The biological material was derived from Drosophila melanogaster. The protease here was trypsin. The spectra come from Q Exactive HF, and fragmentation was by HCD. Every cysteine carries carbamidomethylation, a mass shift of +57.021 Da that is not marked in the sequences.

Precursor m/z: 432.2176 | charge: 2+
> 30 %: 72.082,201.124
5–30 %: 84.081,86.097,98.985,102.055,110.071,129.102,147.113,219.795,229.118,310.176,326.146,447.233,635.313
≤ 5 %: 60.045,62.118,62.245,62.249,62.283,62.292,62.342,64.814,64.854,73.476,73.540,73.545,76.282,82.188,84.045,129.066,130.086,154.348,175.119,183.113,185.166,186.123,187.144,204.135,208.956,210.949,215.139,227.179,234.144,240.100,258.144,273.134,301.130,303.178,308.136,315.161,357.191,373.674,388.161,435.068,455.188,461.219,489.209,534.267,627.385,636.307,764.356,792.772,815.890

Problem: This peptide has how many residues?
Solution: Peptide length = 7 residues.

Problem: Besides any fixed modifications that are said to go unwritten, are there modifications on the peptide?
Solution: Nope.

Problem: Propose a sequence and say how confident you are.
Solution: VETSHYK
Estimated probability: 0.99

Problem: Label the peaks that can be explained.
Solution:
m/z 72.082: immonium V
m/z 201.124: a2
m/z 229.118: b2
m/z 635.313: y5
m/z 326.146: internal TSH
m/z 310.176: y2
m/z 147.113: y1
m/z 110.071: immonium H
m/z 102.055: immonium E
m/z 447.233: y3
m/z 129.102: y1-18
m/z 84.081: immonium K-17
m/z 60.045: immonium S
m/z 130.086: y1-17
m/z 534.267: y4
m/z 489.209: internal TSHY
m/z 764.356: y6
m/z 455.188: internal ETSH
m/z 308.136: internal TSH-18
m/z 84.045: immonium E-18
m/z 301.130: internal HY
m/z 373.674: y6-18(2+)
m/z 273.134: internal HY-28
m/z 388.161: internal SHY

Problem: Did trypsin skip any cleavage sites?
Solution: No missed sites.

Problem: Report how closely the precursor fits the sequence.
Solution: The calculated m/z equals 432.2165; accordingly, the error equals +2.5 ppm.

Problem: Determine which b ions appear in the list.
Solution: b2.

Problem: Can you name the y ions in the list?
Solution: y1, y2, y3, y4, y5 and y6.